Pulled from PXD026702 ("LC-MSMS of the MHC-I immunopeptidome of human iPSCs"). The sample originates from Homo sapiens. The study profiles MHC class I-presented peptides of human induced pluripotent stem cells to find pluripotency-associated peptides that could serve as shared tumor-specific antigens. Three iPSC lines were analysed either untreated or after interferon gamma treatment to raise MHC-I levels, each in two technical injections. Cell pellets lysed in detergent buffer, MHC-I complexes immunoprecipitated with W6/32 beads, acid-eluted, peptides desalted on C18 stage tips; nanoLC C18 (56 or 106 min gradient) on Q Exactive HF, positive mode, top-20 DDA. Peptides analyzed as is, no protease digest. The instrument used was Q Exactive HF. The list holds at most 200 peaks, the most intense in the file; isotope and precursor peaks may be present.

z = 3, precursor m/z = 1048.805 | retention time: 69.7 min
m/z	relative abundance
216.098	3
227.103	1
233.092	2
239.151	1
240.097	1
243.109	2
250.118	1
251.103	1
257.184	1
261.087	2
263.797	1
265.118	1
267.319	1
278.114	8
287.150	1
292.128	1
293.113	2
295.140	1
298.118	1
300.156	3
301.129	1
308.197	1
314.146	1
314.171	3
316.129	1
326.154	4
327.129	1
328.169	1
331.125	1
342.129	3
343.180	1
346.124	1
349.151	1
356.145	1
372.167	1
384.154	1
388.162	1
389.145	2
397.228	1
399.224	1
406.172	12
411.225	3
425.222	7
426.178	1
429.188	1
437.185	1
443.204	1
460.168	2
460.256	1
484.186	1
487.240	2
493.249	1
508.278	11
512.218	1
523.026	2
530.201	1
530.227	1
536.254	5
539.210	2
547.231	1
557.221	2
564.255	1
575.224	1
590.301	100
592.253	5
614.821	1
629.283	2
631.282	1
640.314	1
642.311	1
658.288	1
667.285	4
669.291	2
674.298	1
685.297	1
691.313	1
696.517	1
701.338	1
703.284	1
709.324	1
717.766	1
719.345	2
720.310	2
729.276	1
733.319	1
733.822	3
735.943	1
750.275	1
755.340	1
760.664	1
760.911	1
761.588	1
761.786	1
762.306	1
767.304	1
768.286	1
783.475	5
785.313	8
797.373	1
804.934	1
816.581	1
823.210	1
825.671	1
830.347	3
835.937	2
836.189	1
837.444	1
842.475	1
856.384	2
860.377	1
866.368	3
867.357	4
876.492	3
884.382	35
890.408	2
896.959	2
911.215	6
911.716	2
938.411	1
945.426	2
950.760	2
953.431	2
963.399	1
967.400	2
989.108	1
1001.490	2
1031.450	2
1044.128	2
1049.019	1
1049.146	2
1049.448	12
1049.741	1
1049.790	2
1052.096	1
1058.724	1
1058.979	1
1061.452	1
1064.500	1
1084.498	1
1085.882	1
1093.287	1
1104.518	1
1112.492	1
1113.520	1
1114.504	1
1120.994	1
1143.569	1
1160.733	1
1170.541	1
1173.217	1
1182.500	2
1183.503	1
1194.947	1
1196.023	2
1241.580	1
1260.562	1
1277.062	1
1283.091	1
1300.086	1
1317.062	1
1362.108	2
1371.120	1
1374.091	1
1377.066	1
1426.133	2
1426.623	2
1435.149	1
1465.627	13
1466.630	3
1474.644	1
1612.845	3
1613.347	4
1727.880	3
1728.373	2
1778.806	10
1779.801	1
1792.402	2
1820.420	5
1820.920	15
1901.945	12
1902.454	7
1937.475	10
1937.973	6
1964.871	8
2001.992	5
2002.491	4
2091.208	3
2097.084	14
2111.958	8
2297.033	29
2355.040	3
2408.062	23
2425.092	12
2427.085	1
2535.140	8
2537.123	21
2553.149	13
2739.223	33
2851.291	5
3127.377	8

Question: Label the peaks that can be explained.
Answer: 2739.223 (y21), 2297.033 (y18), 2408.062 (y19-17), 2553.149 (y20), 1465.627 (y11), 2425.092 (y19), 406.172 (b3), 1778.806 (y14), 1964.871 (y15), 2111.958 (y16), 278.114 (b2), 2535.140 (y20-18), 592.253 (b4), 667.285 (y5), 830.347 (y6), 1466.630 (y11 iso1), 1182.500 (y9), 967.400 (y7), 261.087 (b2-17), 389.145 (b3-17), 720.310 (b5), 733.319 (y11^2), 703.284 (b5-17), 349.151 (int. QGY), 429.188 (int. NQW), 1779.801 (y14 iso1), 575.224 (b4-17), 1183.503 (y9 iso1), 250.118 (a2), 372.167 (int. WGQ), 564.255 (a4), 384.154 (y3-18), 443.204 (int. QWQ), 797.373 (y12^2), 388.162 (b3-18), 530.227 (y4), 512.218 (y4-18), 314.146 (int. QQG)

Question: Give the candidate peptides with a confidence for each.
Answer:
1) YNQWQQGQFWGQKPWSQHYHQGYY: 99%

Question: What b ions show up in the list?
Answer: b2, b3, b4 and b5.

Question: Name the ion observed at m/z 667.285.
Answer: Ion y5 is the peak at m/z 667.285: the last 5 residues (HQGYY), charge 1+.